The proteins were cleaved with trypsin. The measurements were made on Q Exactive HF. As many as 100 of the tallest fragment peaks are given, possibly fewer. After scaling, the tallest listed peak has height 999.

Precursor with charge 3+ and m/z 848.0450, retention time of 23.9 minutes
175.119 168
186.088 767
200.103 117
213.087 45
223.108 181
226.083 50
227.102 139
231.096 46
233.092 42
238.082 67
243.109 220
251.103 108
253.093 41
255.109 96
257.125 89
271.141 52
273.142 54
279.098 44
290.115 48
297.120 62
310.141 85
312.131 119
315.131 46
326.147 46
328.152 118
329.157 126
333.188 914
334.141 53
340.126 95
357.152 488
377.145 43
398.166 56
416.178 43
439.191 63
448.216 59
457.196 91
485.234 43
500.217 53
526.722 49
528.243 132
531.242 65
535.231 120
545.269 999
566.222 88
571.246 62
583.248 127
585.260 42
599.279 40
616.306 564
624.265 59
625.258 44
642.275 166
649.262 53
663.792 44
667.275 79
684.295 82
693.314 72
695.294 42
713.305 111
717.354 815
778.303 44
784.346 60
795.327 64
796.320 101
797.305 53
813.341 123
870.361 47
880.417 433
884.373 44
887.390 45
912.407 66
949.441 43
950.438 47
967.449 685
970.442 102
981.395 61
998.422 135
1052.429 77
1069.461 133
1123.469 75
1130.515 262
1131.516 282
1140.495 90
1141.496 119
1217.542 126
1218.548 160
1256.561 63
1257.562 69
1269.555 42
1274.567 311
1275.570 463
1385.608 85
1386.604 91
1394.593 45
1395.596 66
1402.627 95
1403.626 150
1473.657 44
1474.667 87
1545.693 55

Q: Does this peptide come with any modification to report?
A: No reportable modification.

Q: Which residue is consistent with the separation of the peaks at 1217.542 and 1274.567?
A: Gap 57.025: glycine (G), residue mass 57.021.

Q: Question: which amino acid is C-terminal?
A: Arginine, R.

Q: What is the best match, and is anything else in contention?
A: NAGNPETEGQAAQGSYSYTAPDGTR (high)

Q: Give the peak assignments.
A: 175.12 -> y1; 333.19 -> y3; 448.22 -> y4; 545.27 -> y5; 616.31 -> y6; 717.35 -> y7; 880.42 -> y8; 967.45 -> y9; 1130.52 -> y10; 1217.54 -> y11; 1274.57 -> y12; 1402.63 -> y13; 1473.66 -> y14; 186.09 -> b2; 243.11 -> b3; 357.15 -> b4; 583.25 -> b6; 684.30 -> b7; 813.34 -> b8; 870.36 -> b9; 998.42 -> b10; 1069.46 -> b11; 1140.50 -> b12; 528.24 -> y5-NH3; 599.28 -> y6-NH3; 949.44 -> y9-H2O; 1256.56 -> y12-H2O; 1385.61 -> y13-NH3; 1141.50 -> y22-H2O²⁺; 226.08 -> b3-NH3; 340.13 -> b4-NH3; 566.22 -> b6-NH3; 667.28 -> b7-NH3; 795.33 -> b8-H2O; 796.32 -> b8-NH3; 981.40 -> b10-NH3; 1052.43 -> b11-NH3; 1123.47 -> b12-NH3; 1394.59 -> b15-H2O; 329.16 -> a4; 200.10 -> int(QA); 213.09 -> int(PD); 223.11 -> int(SY-CO); 227.10 -> int(PE); 231.10 -> int(ET); 233.09 -> int(SY-H2O); 251.10 -> int(SY); 257.13 -> int(GQA); 271.14 -> int(QAA); 297.12 -> int(EGQ-H2O); 310.14 -> int(PET-H2O); 315.13 -> int(EGQ); 328.15 -> int(PET); 398.17 -> int(GNPE); 416.18 -> int(TEGQ); 457.20 -> int(PETE); 642.28 -> int(PETEGQ); 950.44 -> y9-H2O isotope; 1131.52 -> y10 isotope; 1218.55 -> y11 isotope; 1257.56 -> y12-H2O isotope; 1275.57 -> y12 isotope; 1386.60 -> y13-NH3 isotope; 1395.60 -> b15-H2O isotope; 1403.63 -> y13 isotope

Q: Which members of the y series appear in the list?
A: y1, y3, y4, y5, y6, y7, y8, y9, y10, y11, y12, y13 and y14.

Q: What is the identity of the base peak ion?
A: Peak at m/z 545.269, assigned y5: the last 5 residues (PDGTR), charge 1+.

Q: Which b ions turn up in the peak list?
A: b2, b3, b4, b6, b7, b8, b9, b10, b11 and b12.

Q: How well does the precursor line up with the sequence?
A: The error is +5.0 ppm, given a calculated m/z of 848.0407.